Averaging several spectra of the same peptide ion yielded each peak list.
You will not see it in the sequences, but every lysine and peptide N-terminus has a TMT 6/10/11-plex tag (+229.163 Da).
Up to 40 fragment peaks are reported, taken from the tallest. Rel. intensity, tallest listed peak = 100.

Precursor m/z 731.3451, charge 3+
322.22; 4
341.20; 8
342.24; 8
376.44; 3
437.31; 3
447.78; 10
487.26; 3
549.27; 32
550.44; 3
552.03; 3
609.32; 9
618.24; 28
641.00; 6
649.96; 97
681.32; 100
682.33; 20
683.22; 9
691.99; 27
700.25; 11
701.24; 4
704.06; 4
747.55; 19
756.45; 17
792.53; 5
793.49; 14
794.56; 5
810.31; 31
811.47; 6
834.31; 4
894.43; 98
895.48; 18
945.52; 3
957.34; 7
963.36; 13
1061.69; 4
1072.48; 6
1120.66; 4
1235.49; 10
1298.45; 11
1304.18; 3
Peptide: FTAPFTPEDFEPFDM[Oxidation]R
Confidence: 99%
Alternatives: nothing close
Modified residues: oxidation on M15; Monoisotopic mass: 2191.0135 Da; Order not shown by the fragments: F1-A3, P4-F5, P7-E8, P12-F13, M15-R16
Matched peaks:
322.22 y2
341.20 y5^2+
437.31 y3
447.78 b6^2+
549.27 b3
550.44 b3 M+1
609.32 b9-H2O^2+
618.24 b9^2+
649.96 y10^2+
681.32 y5
682.33 y5 M+1
691.99 b10^2+
700.25 y11^2+
747.55 b11-H2O^2+
756.45 b11^2+
793.49 b5
794.56 b5 M+1
810.31 y6
811.47 y6 M+1
894.43 b6
895.48 b6 M+1
957.34 y7
1072.48 y8
1120.66 b8
1235.49 b9
1298.45 y10

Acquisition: This sample is of Zea mays origin. Fragmentation technique: CID. Low-resolution MS/MS; allow 0.5 m/z on fragment masses.